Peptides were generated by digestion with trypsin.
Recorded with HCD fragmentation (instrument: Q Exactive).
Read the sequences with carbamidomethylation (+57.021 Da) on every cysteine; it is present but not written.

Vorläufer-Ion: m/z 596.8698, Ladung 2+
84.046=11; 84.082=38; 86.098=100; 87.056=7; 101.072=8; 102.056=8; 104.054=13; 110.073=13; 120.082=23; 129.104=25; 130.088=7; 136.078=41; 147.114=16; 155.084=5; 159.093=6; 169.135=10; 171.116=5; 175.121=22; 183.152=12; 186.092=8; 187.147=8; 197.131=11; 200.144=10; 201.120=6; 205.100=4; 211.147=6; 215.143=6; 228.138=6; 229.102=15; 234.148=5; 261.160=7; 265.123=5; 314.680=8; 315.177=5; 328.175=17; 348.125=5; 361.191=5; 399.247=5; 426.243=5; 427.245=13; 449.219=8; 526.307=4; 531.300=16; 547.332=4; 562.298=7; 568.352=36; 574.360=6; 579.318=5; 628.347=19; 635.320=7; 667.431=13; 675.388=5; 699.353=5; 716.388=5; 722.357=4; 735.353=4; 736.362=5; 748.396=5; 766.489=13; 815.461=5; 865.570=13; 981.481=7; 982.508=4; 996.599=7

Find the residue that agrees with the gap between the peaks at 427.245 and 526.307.
gap=99.062; residue=valine (V); residue mass=99.068

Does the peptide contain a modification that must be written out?
No, none.

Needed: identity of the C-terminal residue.
Lysine, written K.

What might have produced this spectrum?
VPMVVVPPVGAK
How sure: 99%

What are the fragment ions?
147.114 [y1], 568.352 [y6], 766.489 [y8], 865.570 [y9], 996.599 [y10], 547.332 [y11++], 197.131 [b2], 328.175 [b3], 427.245 [b4], 526.307 [b5], 129.104 [y1-H2O], 130.088 [y1-NH3], 200.144 [y2-H2O], 169.135 [a2], 399.247 [a4], 228.138 [int(VGA)], 84.082 [imm. K-NH3], 104.054 [imm. M]

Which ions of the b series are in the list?
b2, b3, b4 and b5.

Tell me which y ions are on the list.
y1, y6, y8, y9, y10 and y11.

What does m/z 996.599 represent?
The signal at m/z 996.599 corresponds to y10, namely the last 10 residues (MVVVPPVGAK), charge 1+.